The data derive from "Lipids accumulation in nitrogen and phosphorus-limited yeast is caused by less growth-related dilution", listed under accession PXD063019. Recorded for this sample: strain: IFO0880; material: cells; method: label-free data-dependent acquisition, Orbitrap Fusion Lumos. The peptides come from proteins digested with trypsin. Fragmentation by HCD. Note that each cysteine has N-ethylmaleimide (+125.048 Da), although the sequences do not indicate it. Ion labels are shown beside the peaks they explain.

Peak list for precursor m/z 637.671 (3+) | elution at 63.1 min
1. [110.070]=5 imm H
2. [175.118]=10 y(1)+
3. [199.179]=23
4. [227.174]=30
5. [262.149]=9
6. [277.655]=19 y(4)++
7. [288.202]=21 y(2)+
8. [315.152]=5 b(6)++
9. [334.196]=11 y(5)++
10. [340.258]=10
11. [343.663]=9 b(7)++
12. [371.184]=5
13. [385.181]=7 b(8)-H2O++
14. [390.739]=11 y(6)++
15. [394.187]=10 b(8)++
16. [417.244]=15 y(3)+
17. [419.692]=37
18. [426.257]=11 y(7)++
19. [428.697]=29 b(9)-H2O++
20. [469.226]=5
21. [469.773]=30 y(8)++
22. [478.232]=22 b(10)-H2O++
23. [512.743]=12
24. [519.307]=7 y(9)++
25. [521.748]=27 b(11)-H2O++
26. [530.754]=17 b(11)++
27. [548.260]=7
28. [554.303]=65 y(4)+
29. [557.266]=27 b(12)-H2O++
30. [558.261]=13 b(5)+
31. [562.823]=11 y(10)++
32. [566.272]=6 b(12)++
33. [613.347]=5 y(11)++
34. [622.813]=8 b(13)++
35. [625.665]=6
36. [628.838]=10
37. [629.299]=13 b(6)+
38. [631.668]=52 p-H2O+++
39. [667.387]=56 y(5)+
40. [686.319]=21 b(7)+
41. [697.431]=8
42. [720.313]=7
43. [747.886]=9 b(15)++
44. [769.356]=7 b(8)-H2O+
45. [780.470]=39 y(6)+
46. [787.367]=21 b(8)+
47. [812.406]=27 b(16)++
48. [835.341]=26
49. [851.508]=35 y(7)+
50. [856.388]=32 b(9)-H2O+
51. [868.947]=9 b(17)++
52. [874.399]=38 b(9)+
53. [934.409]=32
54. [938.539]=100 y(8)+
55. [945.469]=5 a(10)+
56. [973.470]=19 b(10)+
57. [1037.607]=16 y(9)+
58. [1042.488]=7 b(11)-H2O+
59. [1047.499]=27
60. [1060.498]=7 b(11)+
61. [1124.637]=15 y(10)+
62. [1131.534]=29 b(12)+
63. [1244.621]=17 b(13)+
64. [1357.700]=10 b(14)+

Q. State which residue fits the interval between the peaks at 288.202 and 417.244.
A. It works out to 129.042, which fits glutamate (E) (residue mass 129.043).

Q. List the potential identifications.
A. RASENAGTSVSALLHELR
Confidence: confident, 99%
Probable second peptide in the scan: ILIVDEVDDSR, 2+, precursor 637.33. Ions: b(2)+ 227.174, y(2)+ 262.149, b(3)+ 340.258, y(6)+ 720.313, y(7)+ 835.341, y(8)+ 934.409, y(9)+ 1047.499